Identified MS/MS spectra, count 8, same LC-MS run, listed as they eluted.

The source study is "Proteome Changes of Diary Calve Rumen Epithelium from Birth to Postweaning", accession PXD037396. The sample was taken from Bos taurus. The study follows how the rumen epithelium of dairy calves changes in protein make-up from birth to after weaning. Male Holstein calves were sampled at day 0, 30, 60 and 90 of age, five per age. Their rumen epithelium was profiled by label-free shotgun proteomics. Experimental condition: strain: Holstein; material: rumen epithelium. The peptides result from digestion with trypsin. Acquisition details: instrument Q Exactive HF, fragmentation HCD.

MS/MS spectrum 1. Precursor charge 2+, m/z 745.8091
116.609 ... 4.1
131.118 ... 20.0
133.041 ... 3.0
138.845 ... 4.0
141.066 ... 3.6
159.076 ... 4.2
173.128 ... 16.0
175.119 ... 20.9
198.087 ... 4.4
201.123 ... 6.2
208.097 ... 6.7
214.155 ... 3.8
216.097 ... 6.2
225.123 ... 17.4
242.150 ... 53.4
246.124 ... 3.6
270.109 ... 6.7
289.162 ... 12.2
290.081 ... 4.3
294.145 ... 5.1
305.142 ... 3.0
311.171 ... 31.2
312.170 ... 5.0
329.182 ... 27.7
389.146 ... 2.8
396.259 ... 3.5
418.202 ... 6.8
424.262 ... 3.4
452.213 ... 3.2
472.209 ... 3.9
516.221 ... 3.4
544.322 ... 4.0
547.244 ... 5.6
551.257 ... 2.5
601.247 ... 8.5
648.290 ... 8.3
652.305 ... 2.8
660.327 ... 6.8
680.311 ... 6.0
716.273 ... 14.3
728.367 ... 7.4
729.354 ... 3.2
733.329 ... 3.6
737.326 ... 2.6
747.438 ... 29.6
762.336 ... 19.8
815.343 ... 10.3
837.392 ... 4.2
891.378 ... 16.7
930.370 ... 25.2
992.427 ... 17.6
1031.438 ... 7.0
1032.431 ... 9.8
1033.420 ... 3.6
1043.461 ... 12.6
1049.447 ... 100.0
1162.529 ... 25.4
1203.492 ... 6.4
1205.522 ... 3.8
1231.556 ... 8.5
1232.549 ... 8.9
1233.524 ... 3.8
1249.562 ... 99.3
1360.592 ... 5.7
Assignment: GTEC[+57.0215]LDVDEC[+57.0215]HR, highly likely, 90%
Peak assignments: 133.04 is imm(C(cam)), 141.07 is b2-H2O, 159.08 is b2, 175.12 is y1, 270.11 is b3-H2O, 472.21 is y3, 601.25 is y4, 716.27 is y5, 815.34 is y6, 930.37 is y7, 1043.46 is y8, 1203.49 is y9

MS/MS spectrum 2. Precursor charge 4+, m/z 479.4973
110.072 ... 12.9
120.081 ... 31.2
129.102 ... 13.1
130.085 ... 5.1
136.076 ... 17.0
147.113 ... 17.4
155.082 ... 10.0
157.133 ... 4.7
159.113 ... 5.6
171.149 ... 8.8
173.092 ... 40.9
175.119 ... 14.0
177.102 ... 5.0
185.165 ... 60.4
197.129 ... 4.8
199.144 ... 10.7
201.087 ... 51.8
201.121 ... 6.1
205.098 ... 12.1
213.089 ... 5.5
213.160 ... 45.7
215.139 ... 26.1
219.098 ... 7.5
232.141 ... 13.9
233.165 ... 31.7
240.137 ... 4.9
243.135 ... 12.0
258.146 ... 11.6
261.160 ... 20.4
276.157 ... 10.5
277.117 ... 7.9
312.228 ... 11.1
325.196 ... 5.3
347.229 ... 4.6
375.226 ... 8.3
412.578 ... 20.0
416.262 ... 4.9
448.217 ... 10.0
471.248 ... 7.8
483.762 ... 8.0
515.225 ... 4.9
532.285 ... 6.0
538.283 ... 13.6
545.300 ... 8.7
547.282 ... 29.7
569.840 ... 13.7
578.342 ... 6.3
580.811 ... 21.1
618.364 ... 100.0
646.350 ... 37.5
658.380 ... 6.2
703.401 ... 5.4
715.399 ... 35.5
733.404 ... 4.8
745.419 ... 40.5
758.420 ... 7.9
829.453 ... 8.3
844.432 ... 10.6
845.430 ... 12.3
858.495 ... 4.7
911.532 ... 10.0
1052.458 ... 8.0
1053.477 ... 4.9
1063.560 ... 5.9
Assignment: VISVDKHPDADSLYVEK, highly likely, 90%
Peak assignments: 110.07 is imm(H), 129.10 is y1-H2O, 130.09 is y1-NH3, 136.08 is imm(Y), 147.11 is y1, 185.17 is a2, 213.16 is b2, 258.15 is y2-H2O, 276.16 is y2, 375.23 is y3, 538.28 is y4, 547.28 is b15+++, 858.50 is b8-H2O

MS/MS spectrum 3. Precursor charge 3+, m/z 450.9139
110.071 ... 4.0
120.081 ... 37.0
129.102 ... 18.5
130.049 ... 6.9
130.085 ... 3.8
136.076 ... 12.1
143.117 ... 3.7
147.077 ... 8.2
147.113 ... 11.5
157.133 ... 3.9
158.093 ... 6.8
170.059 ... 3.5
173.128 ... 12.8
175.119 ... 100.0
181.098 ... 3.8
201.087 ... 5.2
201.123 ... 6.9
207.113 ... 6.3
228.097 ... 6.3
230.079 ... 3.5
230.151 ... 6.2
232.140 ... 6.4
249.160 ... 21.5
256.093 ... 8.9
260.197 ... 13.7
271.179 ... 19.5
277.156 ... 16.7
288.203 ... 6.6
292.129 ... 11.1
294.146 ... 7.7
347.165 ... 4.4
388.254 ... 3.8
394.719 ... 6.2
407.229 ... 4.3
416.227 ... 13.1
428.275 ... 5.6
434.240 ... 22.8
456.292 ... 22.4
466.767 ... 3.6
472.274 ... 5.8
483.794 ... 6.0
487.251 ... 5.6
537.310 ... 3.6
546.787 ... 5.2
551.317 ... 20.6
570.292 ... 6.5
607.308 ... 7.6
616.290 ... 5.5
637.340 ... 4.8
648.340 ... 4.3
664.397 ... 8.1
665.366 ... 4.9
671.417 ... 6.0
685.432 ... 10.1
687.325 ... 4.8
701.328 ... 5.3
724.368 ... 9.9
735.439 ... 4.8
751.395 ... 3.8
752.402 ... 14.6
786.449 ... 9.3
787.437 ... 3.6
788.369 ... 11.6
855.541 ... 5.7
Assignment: SKAEAEALYQIK, highly likely, 90%
Peak assignments: 129.10 is y1-H2O, 130.09 is y1-NH3, 136.08 is imm(Y), 147.11 is y1, 260.20 is y2, 388.25 is y3, 487.25 is b5, 551.32 is y4, 616.29 is b6, 664.40 is y5, 687.33 is b7, 735.44 is y6

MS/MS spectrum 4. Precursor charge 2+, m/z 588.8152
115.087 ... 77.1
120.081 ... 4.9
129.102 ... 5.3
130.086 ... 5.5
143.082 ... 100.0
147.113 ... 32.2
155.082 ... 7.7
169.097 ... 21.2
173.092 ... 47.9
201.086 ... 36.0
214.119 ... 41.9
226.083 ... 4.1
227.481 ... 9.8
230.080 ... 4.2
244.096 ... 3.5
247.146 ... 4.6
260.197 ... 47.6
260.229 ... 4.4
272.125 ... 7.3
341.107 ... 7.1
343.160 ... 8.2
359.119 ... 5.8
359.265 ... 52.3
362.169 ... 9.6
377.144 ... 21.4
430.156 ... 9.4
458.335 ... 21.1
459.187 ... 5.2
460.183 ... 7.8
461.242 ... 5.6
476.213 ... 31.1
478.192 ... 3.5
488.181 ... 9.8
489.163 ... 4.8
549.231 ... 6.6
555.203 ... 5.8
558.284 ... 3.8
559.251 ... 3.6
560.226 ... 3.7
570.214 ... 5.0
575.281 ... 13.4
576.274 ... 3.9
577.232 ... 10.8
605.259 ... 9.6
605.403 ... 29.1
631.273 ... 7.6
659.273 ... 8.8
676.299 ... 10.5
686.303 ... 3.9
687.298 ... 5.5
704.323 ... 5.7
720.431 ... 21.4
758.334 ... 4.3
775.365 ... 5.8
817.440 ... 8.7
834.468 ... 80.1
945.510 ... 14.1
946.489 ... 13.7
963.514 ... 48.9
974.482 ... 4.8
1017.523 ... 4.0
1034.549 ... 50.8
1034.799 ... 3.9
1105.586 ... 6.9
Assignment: AAAENDFVVLK, almost certain, 99%
Peak assignments: 115.09 is a2, 120.08 is imm(F), 129.10 is y1-H2O, 130.09 is y1-NH3, 143.08 is b2, 147.11 is y1, 173.09 is internal-AE-CO, 201.09 is internal-AE, 214.12 is b3, 247.15 is internal-FV, 260.20 is y2, 272.13 is internal-AAE, 341.11 is internal-END-H2O, 343.16 is b4, 359.12 is internal-END, 359.27 is y3, 362.17 is internal-DFV, 377.14 is internal-NDF, 430.16 is internal-AEND, 458.34 is y4, 461.24 is internal-DFVV, 476.21 is internal-NDFV, 555.20 is b6-NH3, 605.40 is y5, 720.43 is y6, 817.44 is y7-NH3, 834.47 is y7, 945.51 is y8-H2O, 946.49 is y8-NH3, 963.51 is y8, 1017.52 is y9-NH3, 1034.55 is y9, 1105.59 is y10

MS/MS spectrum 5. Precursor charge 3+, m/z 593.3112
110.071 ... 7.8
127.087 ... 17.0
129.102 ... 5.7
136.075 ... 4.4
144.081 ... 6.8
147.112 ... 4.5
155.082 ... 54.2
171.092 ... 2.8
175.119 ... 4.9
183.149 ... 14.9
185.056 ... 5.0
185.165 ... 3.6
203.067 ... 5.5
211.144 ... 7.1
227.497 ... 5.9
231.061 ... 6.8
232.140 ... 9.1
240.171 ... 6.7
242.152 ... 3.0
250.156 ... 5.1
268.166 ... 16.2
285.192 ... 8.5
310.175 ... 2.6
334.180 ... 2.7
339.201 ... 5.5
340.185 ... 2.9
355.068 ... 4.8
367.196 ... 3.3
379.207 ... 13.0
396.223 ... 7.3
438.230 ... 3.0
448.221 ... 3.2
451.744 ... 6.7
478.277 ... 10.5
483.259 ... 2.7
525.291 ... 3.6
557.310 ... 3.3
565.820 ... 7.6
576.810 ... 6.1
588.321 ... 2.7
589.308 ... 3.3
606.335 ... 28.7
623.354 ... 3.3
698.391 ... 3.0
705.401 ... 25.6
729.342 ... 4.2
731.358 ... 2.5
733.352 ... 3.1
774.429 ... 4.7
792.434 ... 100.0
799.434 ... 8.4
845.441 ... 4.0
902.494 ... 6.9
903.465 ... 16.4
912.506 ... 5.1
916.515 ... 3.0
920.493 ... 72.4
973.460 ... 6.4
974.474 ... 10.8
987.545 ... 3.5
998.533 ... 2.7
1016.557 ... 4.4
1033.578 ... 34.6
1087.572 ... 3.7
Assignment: DDSSKPVHLTAFLGYK, highly likely, 90%
Peak assignments: 110.07 is imm(H), 129.10 is y1-H2O, 136.08 is imm(Y), 147.11 is y1, 203.07 is a2, 231.06 is b2, 310.18 is y2, 367.20 is y3, 525.29 is y9++, 565.82 is y10-H2O++, 623.35 is y11++, 698.39 is y6, 729.34 is b7, 774.43 is y14++, 799.43 is y7, 912.51 is y8

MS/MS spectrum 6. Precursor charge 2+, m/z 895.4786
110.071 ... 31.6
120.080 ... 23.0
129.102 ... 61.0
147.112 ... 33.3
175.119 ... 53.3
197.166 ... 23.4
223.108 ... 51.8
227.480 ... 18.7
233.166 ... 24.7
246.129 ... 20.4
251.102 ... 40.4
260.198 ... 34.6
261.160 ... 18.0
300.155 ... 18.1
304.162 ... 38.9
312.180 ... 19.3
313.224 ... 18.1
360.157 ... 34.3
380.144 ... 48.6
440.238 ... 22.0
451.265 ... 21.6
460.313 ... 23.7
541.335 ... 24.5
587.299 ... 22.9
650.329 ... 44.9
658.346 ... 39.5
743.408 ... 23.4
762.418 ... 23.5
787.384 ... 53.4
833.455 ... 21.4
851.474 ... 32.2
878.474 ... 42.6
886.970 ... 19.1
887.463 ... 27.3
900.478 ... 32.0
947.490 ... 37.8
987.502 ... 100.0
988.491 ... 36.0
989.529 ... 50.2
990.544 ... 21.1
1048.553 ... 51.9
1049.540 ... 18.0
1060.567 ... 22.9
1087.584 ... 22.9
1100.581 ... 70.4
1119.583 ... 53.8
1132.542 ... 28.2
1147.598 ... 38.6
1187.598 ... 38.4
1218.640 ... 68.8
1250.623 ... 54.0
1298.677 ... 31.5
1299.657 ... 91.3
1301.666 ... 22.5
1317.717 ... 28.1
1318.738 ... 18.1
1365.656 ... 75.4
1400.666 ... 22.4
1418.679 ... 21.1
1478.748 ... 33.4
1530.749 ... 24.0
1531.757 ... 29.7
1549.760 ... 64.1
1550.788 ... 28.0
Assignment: LDMLVASAGTGGTITGVAR, highly likely, 90%
Peak assignments: 175.12 is y1, 360.16 is b3, 886.97 is parent-NH3++, 989.53 is y11, 1060.57 is y12, 1147.60 is y13, 1218.64 is y14, 1317.72 is y15

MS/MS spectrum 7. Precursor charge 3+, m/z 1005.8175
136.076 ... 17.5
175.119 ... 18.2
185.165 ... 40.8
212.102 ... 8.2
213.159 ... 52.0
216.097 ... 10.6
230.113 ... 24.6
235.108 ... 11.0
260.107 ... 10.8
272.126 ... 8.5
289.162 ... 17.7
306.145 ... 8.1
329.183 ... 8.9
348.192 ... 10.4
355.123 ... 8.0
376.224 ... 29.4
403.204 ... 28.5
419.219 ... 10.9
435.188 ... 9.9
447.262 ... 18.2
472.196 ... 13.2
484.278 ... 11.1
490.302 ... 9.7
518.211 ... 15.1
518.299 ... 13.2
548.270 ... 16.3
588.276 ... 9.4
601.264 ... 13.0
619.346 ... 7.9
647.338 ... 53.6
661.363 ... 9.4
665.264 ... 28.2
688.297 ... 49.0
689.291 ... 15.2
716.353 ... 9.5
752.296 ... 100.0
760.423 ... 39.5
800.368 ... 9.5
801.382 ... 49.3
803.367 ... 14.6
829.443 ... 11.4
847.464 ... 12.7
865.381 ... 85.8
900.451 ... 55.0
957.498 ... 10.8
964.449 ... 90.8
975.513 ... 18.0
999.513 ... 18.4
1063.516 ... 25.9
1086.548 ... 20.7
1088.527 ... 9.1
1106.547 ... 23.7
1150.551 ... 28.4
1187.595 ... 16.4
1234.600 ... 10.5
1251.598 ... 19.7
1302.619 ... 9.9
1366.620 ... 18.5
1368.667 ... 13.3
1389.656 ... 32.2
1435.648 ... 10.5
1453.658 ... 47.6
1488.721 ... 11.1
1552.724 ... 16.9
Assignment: VLYAAELSQMQTQVSDTSVVLSM[+15.9949]DNNR, almost certain, 99%
Peak assignments: 136.08 is imm(Y), 175.12 is y1, 185.17 is a2, 212.10 is internal-QT-H2O, 213.16 is b2, 216.10 is internal-SQ, 230.11 is internal-QT, 235.11 is internal-YA, 260.11 is internal-QM, 272.13 is internal-AAE, 289.16 is y2, 306.15 is internal-YAA, 329.18 is internal-LSQ, 348.19 is internal-LYA, 376.22 is b3, 403.20 is y3, 435.19 is internal-YAAE, 447.26 is b4, 490.30 is a5, 518.30 is b5, 601.26 is y5-CH4SO, 619.35 is a6, 647.34 is b6, 665.26 is y5, 688.30 is y6-CH4SO, 752.30 is y6, 760.42 is b7, 801.38 is y7-CH4SO, 829.44 is b8-H2O, 865.38 is y7, 900.45 is y8-CH4SO, 957.50 is b9-H2O, 964.45 is y8, 975.51 is b9, 999.51 is y9-CH4SO, 1063.52 is y9, 1086.55 is y10-CH4SO, 1106.55 is b10, 1150.55 is y10, 1187.60 is y11-CH4SO, 1234.60 is b11, 1251.60 is y11, 1302.62 is y12-CH4SO, 1366.62 is y12, 1389.66 is y13-CH4SO, 1435.65 is y13-H2O, 1453.66 is y13, 1488.72 is y14-CH4SO, 1552.72 is y14

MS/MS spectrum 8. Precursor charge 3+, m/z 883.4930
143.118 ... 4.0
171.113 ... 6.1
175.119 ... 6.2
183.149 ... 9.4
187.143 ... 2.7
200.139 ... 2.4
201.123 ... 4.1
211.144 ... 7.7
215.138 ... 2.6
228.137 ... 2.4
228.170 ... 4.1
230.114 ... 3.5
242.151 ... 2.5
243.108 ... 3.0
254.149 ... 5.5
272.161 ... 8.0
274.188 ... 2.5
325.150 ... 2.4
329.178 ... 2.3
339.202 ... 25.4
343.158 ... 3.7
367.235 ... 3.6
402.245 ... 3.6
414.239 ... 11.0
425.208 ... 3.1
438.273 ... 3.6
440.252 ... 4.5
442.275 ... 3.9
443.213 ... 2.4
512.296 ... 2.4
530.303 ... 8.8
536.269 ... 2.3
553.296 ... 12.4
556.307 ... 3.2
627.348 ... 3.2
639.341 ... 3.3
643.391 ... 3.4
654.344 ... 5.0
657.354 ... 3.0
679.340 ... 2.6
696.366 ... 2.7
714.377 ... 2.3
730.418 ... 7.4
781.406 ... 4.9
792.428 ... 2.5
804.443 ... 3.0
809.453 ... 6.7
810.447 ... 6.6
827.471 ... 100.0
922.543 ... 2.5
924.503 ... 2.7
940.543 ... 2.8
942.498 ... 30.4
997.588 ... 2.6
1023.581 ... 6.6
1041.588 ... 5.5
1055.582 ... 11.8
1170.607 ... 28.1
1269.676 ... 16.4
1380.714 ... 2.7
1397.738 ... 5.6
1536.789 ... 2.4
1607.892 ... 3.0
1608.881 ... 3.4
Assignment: AVTINQSLLTPLQVDIDPSIQQVR, almost certain, 99%
Peak assignments: 143.12 is a2, 171.11 is b2, 175.12 is y1, 183.15 is internal-PL-CO, 187.14 is internal-TI-CO, 201.12 is internal-VT, 211.14 is internal-PL, 215.14 is internal-TI, 242.15 is internal-LQ, 243.11 is internal-NQ, 254.15 is b3-H2O, 272.16 is b3, 274.19 is y2, 339.20 is internal-PLQ, 343.16 is internal-QVD, 367.24 is b4-H2O, 402.25 is y3, 414.24 is y7++, 438.27 is internal-PLQV, 440.25 is internal-TPLQ, 443.21 is internal-VDID, 512.30 is y4-H2O, 530.30 is y4, 553.30 is internal-PLQVD, 627.35 is b6, 643.39 is y5, 696.37 is b7-H2O, 714.38 is b7, 730.42 is y6, 804.44 is y14++, 809.45 is b8-H2O, 827.47 is b8, 922.54 is b9-H2O, 940.54 is b9, 942.50 is y8, 1023.58 is b10-H2O, 1041.59 is b10, 1055.58 is y9, 1170.61 is y10, 1269.68 is y11, 1380.71 is y12-NH3, 1397.74 is y12, 1607.89 is y14